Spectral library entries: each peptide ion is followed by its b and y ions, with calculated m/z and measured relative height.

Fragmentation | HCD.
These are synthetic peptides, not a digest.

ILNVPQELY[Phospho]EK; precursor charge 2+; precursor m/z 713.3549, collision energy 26
[227.175,12] "b(2)+",
[276.155,1] "y(2)+",
[341.218,40] "b(3)+",
[440.287,13] "b(4)+",
[493.715,15] "y(7)++",
[519.185,4] "y(3)+",
[543.249,2] "y(8)++",
[600.271,2] "y(9)++",
[632.269,3] "y(4)+",
[656.813,3] "y(10)++",
[986.423,100] "y(7)+",
[1085.491,9] "y(8)+",
[1199.534,17] "y(9)+",
[1312.618,1] "y(10)+"

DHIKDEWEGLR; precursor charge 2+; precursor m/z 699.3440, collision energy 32
[175.119,7] "y(1)+",
[253.093,100] "b(2)+",
[345.224,11] "y(3)+",
[366.177,31] "b(3)+",
[474.267,3] "y(4)+",
[494.272,2] "b(4)+",
[516.759,3] "y(8)++",
[573.301,4] "y(9)++",
[609.299,2] "b(5)+",
[641.831,23] "y(10)++",
[660.346,10] "y(5)+",
[738.342,2] "b(6)+",
[789.389,17] "y(6)+",
[904.416,31] "y(7)+",
[1032.511,61] "y(8)+",
[1053.464,1] "b(8)+",
[1145.595,31] "y(9)+"

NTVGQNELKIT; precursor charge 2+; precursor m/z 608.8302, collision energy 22
[120.066,6] "y(1)+",
[216.098,5] "b(2)+",
[233.150,24] "y(2)+",
[315.166,3] "b(3)+",
[361.245,3] "y(3)+",
[492.759,60] "b(9)++",
[500.246,1] "b(5)+",
[501.285,2] "y(9)++",
[549.301,32] "b(10)++",
[743.332,2] "b(7)+",
[856.416,6] "b(8)+",
[902.494,12] "y(8)+",
[984.511,100] "b(9)+",
[1001.563,6] "y(9)+",
[1097.595,9] "b(10)+"

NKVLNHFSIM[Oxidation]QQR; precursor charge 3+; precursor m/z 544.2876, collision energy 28
[175.119,10] "y(1)+",
[289.639,3] "y(4)++",
[303.178,4] "y(2)+",
[342.214,12] "b(3)+",
[346.181,6] "y(5)++",
[353.703,30] "b(6)++",
[389.697,3] "y(6)++",
[427.238,19] "b(7)++",
[431.236,16] "y(3)+",
[455.298,5] "b(4)+",
[463.232,15] "y(7)++",
[470.754,24] "b(8)++",
[527.296,7] "b(9)++",
[531.761,26] "y(8)++",
[569.341,9] "b(5)+",
[578.271,33] "y(4)+",
[588.783,19] "y(9)++",
[600.813,4] "b(10)++",
[645.325,100] "y(10)++",
[664.843,2] "b(11)++",
[691.356,23] "y(5)+",
[694.859,39] "y(11)++",
[706.399,29] "b(6)+",
[728.872,2] "b(12)++",
[758.906,50] "y(12)++",
[778.388,71] "y(6)+",
[853.468,2] "b(7)+",
[925.456,21] "y(7)+",
[940.500,4] "b(8)+"

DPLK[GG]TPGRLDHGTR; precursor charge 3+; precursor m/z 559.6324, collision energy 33
[175.119,6] "y(1)+",
[213.087,17] "b(2)+",
[326.171,7] "b(3)+",
[333.188,2] "y(3)+",
[456.244,3] "y(8)++",
[470.247,44] "y(4)+",
[504.770,47] "y(9)++",
[555.294,84] "y(10)++",
[568.309,7] "b(4)+",
[585.274,2] "y(5)+",
[669.357,4] "b(5)+",
[676.363,100] "y(11)++",
[698.358,3] "y(6)+",
[732.905,59] "y(12)++",
[781.432,11] "y(13)++"

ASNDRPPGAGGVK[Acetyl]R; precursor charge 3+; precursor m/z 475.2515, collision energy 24
[159.076,16] "b(2)+",
[175.119,1] "y(1)+",
[222.650,3] "y(3)++",
[251.161,4] "y(4)++",
[279.672,9] "y(5)++",
[315.190,3] "y(6)++",
[321.154,1] "b(6)++",
[345.224,5] "y(2)+",
[369.680,1] "b(7)++",
[398.191,1] "b(8)++",
[433.709,3] "b(9)++",
[440.754,6] "y(9)++",
[444.293,2] "y(3)+",
[462.220,1] "b(10)++",
[501.314,6] "y(4)+",
[518.804,12] "y(10)++",
[544.247,3] "b(5)+",
[558.336,14] "y(5)+",
[576.318,31] "y(11)++",
[625.318,4] "b(13)++",
[629.373,3] "y(6)+",
[633.339,100] "y(12)++",
[676.855,35] "y(13)++",
[686.394,4] "y(7)+",
[795.374,4] "b(8)+",
[866.411,3] "b(9)+"

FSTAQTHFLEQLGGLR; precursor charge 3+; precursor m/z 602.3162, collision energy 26
[175.119,3] "y(1)+",
[235.108,29] "b(2)+",
[258.169,2] "y(5)++",
[322.198,2] "y(6)++",
[345.224,5] "y(3)+",
[386.719,1] "y(7)++",
[402.246,42] "y(4)+",
[460.717,2] "b(8)++",
[515.330,18] "y(5)+",
[517.259,1] "b(9)++",
[535.251,1] "b(5)+",
[581.780,3] "b(10)++",
[585.325,6] "y(10)++",
[635.849,11] "y(11)++",
[643.389,14] "y(6)+",
[645.809,6] "b(11)++",
[699.878,12] "y(12)++",
[702.351,2] "b(12)++",
[735.397,34] "y(13)++",
[772.431,13] "y(7)+",
[773.358,2] "b(7)+",
[785.920,100] "y(14)++",
[829.436,62] "y(15)++",
[885.515,7] "y(8)+",
[920.426,1] "b(8)+",
[1032.584,6] "y(9)+",
[1162.553,3] "b(10)+",
[1169.643,2] "y(10)+",
[1270.690,1] "y(11)+",
[1290.611,2] "b(11)+"

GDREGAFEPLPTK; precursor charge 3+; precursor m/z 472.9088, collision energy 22
[147.113,2] "y(1)+",
[278.179,36] "y(5)++",
[293.633,2] "b(6)++",
[329.157,3] "b(3)+",
[345.213,30] "y(3)+",
[367.167,9] "b(7)++",
[416.234,5] "y(7)++",
[431.688,20] "b(8)++",
[458.199,3] "b(4)+",
[458.297,3] "y(4)+",
[480.215,4] "b(9)++",
[515.221,2] "b(5)+",
[536.757,2] "b(10)++",
[555.350,100] "y(5)+",
[586.258,29] "b(6)+",
[684.393,10] "y(6)+",
[733.326,26] "b(7)+",
[831.461,3] "y(7)+",
[862.369,18] "b(8)+"

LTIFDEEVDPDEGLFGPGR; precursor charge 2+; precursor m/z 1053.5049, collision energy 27
[175.119,2] "y(1)+",
[215.139,9] "b(2)+",
[328.223,6] "b(3)+",
[329.193,11] "y(3)+",
[386.215,24] "y(4)+",
[475.292,4] "b(4)+",
[533.283,16] "y(5)+",
[590.318,7] "b(5)+",
[646.367,3] "y(6)+",
[703.389,13] "y(7)+",
[719.361,3] "b(6)+",
[816.363,7] "y(15)++",
[832.431,12] "y(8)+",
[848.404,13] "b(7)+",
[889.897,2] "y(16)++",
[946.439,1] "y(17)++",
[947.472,8] "b(8)+",
[1044.511,100] "y(10)+",
[1062.499,9] "b(9)+",
[1159.552,63] "b(10)+",
[1258.606,27] "y(12)+",
[1387.649,16] "y(13)+",
[1403.621,2] "b(12)+",
[1516.691,10] "y(14)+",
[1573.727,1] "b(14)+",
[1631.718,13] "y(15)+",
[1720.795,1] "b(15)+",
[1778.787,7] "y(16)+"